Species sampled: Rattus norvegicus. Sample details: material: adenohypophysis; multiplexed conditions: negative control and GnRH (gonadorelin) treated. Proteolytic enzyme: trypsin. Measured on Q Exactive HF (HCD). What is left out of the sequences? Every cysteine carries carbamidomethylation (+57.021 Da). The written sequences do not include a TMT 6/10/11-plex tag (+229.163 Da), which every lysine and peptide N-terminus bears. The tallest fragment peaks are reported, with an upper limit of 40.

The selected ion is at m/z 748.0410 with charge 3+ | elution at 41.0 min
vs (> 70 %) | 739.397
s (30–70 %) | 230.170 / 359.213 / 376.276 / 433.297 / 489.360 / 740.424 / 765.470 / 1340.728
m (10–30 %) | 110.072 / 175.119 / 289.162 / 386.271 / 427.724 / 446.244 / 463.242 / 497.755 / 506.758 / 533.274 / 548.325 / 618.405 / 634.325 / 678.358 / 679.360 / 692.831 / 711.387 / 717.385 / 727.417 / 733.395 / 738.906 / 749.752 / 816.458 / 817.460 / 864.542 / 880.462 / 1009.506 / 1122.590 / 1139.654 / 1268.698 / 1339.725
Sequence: EVVCHASAWDFYN(deam)GK 0.99
Formula: C96[13C]8H150N22[15N]2O29S
Precursor mass error: +3.6 ppm
Bonds covered: 10 of 14
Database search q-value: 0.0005
Protein's organism: Rattus norvegicus
Order not shown by the fragments: V2-C4, A8-D10
Assigned peaks: [(376.28, "y1"), (433.30, "y2"), (548.33, "y3"), (711.39, "y4"), (359.21, "b1"), (717.39, "b4"), (427.72, "b5^2"), (463.24, "b6^2"), (506.76, "b7^2"), (692.83, "b10^2"), (497.76, "b7-H2O^2"), (533.27, "b8-H2O^2"), (110.07, "Imm-H"), (230.17, "tag ion")]